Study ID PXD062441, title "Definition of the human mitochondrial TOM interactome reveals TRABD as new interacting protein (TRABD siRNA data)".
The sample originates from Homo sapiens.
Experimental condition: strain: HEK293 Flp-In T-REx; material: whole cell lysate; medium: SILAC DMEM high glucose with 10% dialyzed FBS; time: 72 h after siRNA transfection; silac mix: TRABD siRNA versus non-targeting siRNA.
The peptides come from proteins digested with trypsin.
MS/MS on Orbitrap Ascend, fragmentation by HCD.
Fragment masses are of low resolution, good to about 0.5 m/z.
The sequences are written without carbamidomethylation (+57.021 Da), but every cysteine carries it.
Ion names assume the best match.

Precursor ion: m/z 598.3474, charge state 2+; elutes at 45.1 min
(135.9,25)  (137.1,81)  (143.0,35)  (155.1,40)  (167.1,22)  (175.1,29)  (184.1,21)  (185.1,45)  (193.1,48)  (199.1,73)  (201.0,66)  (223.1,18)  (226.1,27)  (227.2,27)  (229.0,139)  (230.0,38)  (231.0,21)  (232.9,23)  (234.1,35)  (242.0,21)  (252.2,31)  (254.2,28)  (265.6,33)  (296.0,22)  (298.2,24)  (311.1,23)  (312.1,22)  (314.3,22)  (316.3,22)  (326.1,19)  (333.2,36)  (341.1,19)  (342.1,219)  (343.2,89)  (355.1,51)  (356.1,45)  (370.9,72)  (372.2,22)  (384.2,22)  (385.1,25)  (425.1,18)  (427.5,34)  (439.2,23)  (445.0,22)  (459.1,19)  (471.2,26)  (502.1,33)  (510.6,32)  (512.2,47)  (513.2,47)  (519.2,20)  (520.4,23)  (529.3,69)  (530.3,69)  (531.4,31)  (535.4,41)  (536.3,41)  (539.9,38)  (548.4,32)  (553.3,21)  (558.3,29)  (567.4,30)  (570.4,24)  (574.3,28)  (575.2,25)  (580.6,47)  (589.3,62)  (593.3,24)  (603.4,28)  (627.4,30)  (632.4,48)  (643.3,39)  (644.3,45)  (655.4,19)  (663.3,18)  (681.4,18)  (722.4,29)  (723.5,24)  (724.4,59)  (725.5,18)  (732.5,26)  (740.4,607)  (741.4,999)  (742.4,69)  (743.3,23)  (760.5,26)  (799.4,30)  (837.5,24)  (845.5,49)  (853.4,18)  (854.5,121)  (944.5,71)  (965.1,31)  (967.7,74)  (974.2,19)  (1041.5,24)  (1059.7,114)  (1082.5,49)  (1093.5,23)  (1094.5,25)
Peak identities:
y9	1059.7
y1-H2O	137.1
y8	944.5
y3	355.1
y7	845.5
y1	155.1
b3-H2O	333.2
b2-H2O	234.1
b2	252.2
y2	254.2
y5	603.4
y6	732.5
b5	593.3
Hits:
* K(+8)DVLETFTVK(+8) | 90%
Formula: C42[13C]12H90N8[15N]4O17
Intensity explained: 11%
Bond coverage: 8 of 9
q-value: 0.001
Protein's organism: Homo sapiens
Neutral mass: 1194.680 Da